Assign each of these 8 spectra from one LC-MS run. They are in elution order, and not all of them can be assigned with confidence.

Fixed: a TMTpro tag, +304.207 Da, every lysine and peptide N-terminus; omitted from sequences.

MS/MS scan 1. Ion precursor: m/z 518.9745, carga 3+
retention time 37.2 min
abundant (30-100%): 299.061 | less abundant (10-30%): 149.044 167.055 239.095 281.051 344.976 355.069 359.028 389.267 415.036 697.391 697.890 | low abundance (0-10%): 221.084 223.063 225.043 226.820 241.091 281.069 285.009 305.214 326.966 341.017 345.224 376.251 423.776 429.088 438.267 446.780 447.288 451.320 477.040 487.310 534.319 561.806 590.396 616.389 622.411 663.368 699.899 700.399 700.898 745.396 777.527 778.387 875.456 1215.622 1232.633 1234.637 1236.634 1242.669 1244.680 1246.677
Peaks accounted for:
451.320: y1 +K
777.527: y4 +GIR
389.267: y4^2
446.780: y5^2 +N[Deamidated]
376.251: b1 +A
447.288: b2 +A
534.319: b3 +S
663.368: b4 +E
778.387: b5 +N[Deamidated]
590.396: y2-17
438.267: y5-17^2
305.214: whole tag
Leading candidate: AASEN[Deamidated]GIRK
ID confidence: 85%
Mods: deamidation on N5
Calculated monoisotopic mass: 1553.9023 Da
Precursor mass error: -0.4 ppm
Source protein: Putative type 4 fimbrial biogenesis protein PilM (pilM, Q6MMP1)
Protein positions: 535-543
Precursor neutral mass: 1553.902 Da

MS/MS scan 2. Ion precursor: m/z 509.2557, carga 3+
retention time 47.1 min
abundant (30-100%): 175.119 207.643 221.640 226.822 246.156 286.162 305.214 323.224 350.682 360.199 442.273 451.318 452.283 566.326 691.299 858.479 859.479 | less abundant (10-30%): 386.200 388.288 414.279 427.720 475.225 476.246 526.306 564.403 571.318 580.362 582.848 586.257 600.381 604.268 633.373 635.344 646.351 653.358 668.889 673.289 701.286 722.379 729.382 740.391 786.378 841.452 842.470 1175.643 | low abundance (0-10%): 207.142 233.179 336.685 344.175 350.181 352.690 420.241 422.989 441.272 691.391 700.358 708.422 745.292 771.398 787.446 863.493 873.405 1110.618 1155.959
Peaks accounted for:
175.119: y1 +R
360.199: y3 +GQ
475.225: y4 +D
604.268: y5 +E
673.289: y6 +S[Dehydrated]
786.378: y7 +L
873.405: y8 +S
452.283: b1 +F
566.326: b2 +N
653.358: b3 +S
740.391: b4 +S
586.257: y5-18
635.344: b3-18
722.379: b4-18
305.214: whole tag
Leading candidate: FNSSLS[Dehydrated]EDGQR
ID confidence: 70%
Close rivals: FNSS[Dehydrated]LSEDGQR (confidence 5%)
Precursor neutral mass: 1524.745 Da

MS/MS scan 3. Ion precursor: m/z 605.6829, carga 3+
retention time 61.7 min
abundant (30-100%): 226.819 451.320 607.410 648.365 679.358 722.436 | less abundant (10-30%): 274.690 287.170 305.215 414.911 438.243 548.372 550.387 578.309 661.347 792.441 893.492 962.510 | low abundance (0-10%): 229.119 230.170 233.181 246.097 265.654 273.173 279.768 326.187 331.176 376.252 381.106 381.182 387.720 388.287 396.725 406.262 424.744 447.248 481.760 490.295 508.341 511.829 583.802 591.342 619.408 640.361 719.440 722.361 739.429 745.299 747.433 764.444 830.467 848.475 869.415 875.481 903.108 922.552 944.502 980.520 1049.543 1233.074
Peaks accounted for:
451.320: y1 +K
550.387: y2 +V
607.410: y3 +G
722.436: y4 +N[Deamidated]
922.552: y6 +SI
406.262: b1 +T
578.309: b3 +GD
679.358: b4 +T
792.441: b5 +I
893.492: b6 +T
980.520: b7 +S
661.347: b4-18
875.481: b6-18
962.510: b7-18
764.444: a5
229.119: int. IN[Deamidated]
305.215: whole tag
Leading candidate: TGDTITSIN[Deamidated]GVK
ID confidence: 90%
Mods: deamidation on N9
Calculated monoisotopic mass: 1814.0282 Da
Precursor mass error: -0.8 ppm
Source protein: Hypothetical zinc metalloprotease (Bd3787, Q6MGY2)
Protein positions: 249-260
Precursor neutral mass: 1814.027 Da

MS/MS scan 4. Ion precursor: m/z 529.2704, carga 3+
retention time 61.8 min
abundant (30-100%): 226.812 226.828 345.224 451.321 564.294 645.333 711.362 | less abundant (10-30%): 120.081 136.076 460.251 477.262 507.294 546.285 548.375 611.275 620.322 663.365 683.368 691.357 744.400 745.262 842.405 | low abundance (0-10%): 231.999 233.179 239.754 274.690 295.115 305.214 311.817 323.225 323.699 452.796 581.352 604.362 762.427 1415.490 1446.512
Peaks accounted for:
345.224: y3 +GLR
460.251: y4 +N[Deamidated]
645.333: y6 +NA
744.400: y7 +V
477.262: b2 +DG
564.294: b3 +S
711.362: b4 +F
842.405: b5 +M
546.285: b3-18
683.368: a4
120.081: imm. F
305.214: whole tag
Leading candidate: DGSFMVNAN[Deamidated]GLR
ID confidence: 99%
Mods: deamidation on N9
Calculated monoisotopic mass: 1584.7891 Da
Precursor mass error: +0.2 ppm
Source protein: Lipoprotein (Bd0415, Q6MQP5)
Protein positions: 300-311
Precursor neutral mass: 1584.789 Da

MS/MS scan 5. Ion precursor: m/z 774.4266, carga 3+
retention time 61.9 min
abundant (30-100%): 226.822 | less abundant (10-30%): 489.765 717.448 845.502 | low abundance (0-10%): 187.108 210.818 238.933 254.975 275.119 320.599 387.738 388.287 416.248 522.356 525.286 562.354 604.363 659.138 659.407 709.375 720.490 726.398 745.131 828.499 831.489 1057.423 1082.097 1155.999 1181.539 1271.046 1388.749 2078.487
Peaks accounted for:
187.108: y2 +PA
845.502: y5 +PEK
604.363: b3 +GEI
717.448: b4 +L
831.489: b6 +GG
Leading candidate: GEILGGM[Oxidation]AAVEQPEKPA
ID confidence: 90%
Mods: oxidation on M7
Calculated monoisotopic mass: 2320.2594 Da
Precursor mass error: -0.6 ppm
Precursor neutral mass: 2320.258 Da
Termini: one end was not made by the enzyme

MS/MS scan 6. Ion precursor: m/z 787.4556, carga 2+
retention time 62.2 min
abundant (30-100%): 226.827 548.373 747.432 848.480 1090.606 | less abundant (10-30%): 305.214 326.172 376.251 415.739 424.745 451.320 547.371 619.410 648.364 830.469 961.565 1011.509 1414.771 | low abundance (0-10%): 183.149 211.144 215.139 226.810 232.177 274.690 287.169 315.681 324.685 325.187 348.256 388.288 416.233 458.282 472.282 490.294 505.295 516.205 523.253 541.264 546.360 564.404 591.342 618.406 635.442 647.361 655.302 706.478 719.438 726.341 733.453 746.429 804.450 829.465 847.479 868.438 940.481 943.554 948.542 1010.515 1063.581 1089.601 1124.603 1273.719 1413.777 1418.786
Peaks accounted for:
451.320: y1 +K
564.404: y2 +I
635.442: y3 +A
706.478: y4 +A
376.251: b1 +A
505.295: b2 +Q[Deamidated]
868.438: b5 +FTD
1010.515: b7 +AA
348.256: a1
305.214: whole tag
Leading candidate: AQ[Deamidated]FTDAAIK
ID confidence: 80%
Precursor neutral mass: 1572.897 Da

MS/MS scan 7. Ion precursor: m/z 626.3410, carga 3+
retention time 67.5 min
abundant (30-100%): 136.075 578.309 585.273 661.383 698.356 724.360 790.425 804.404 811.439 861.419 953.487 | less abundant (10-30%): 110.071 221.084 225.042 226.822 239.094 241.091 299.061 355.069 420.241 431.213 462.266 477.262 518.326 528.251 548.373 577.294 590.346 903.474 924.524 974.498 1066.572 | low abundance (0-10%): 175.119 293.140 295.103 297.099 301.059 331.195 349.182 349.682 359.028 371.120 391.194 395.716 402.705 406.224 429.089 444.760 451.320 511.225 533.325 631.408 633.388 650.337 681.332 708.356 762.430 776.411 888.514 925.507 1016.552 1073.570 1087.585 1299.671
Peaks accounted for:
175.119: y1 +R
391.194: y3 +SE
528.251: y4 +H
585.273: y5 +G
293.140: y5^2
698.356: y6 +I
349.682: y6^2
811.439: y7 +I
406.224: y7^2
924.524: y8 +I
1087.585: y9 +Y
420.241: b1 +D
533.325: b2 +I
590.346: b3 +G
661.383: b4 +A
790.425: b5 +Q[Deamidated]
953.487: b6 +Y
1066.572: b7 +I
511.225: y4-17
681.332: y6-17
633.388: a4
762.430: a5
110.071: imm. H
136.075: imm. Y
Leading candidate: DIGAQ[Deamidated]YIIIGHSER
ID confidence: 99%
Mods: deamidation on Q5
Calculated monoisotopic mass: 1876.0015 Da
Precursor mass error: -0.2 ppm
Precursor neutral mass: 1876.001 Da

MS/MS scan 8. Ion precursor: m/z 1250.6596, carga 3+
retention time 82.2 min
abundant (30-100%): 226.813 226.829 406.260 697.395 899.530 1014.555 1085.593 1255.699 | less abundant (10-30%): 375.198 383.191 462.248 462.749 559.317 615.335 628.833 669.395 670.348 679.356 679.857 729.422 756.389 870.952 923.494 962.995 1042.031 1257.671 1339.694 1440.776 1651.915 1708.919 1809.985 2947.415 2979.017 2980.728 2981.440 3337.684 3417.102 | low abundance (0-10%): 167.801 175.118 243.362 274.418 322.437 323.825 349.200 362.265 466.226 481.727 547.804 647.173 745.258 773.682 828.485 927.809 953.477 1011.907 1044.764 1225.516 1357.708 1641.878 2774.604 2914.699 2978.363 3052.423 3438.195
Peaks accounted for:
175.118: y1 +R
375.198: y3 +AE
559.317: y5 +AI
729.422: y7 +GL
828.485: y8 +V
899.530: y9 +A
1014.555: y10 +N[Deamidated]
1085.593: y11 +A
1255.699: y13 +GL
1440.776: y15 +GQ
406.260: b1 +T
697.395: b4 +PGH
349.200: b4^2
923.494: b6 +PE
462.248: b6^2
628.833: b9^2 +IGY
1357.708: b10 +T
679.356: b10^2
756.389: b12^2 +PG
1339.694: b10-18
670.348: b10-18^2
669.395: a4
383.191: int. PGVE
462.749: b6^2 iso1
679.857: b10^2 iso1
Leading candidate: TPGHPEIGYTPGVETTTGPLGQGLAN[Deamidated]AVGLAIAER
ID confidence: 90%
Mods: deamidation on N26
Calculated monoisotopic mass: 3748.9597 Da
Precursor mass error: -0.7 ppm
Precursor neutral mass: 3748.957 Da

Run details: Enzymatic digestion was performed using trypsin. Acquisition instrument: Orbitrap Fusion Lumos.